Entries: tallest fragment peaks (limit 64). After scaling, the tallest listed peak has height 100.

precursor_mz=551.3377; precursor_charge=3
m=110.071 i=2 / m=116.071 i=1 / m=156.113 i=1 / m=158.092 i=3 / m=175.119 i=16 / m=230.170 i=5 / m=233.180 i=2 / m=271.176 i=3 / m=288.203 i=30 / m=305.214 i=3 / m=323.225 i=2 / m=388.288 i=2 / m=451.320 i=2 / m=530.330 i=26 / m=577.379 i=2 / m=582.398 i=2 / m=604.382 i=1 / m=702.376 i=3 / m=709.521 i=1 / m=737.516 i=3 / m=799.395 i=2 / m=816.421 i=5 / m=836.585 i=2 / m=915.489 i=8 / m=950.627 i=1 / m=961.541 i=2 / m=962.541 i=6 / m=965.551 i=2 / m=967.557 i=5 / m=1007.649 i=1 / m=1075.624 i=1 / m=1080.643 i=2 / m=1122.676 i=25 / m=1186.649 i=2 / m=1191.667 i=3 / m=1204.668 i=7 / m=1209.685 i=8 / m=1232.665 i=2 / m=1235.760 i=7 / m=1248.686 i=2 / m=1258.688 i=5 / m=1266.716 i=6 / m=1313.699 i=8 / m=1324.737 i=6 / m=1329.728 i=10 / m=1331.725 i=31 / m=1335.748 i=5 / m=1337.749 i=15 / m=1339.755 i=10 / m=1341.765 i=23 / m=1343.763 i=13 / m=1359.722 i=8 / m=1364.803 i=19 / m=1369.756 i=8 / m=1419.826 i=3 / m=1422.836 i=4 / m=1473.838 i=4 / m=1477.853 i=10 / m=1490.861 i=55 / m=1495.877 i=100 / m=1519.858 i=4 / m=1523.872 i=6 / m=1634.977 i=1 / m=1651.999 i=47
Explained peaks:
y1 175.12
y2 288.20
y4 530.33
y6 702.38
y7 816.42
y8 915.49
b1 737.52
b2 836.59
b3 950.63
b4 1007.65
b5 1122.68
b6 1235.76
b7 1364.80
y1-NH3 158.09
y2-NH3 271.18
y7-NH3 799.40
a1 709.52
prec 1652.00
intact tag 305.21
Possible peptides:
  [TMTpro]-K[TMTpro]VNGDIEIR, 99%
PTMs: a TMTpro tag on the N-terminus and a TMTpro tag on K1; Error: -0.1 ppm; Explained intensity: 34%; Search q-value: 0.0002; Organism: Rattus norvegicus; Precursor neutral mass: 1650.991 Da; Order taken from the database: none

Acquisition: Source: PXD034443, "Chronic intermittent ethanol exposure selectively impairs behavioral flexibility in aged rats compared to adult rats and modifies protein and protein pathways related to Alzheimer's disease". The sample was taken from Rattus norvegicus. Sample conditions: material: hippocampus; time: young adult (8 weeks old at start); tmt mix: ethanol gavage and water gavage rats; fraction: 5. The proteins were cleaved with trypsin. Data acquired on Q Exactive HF.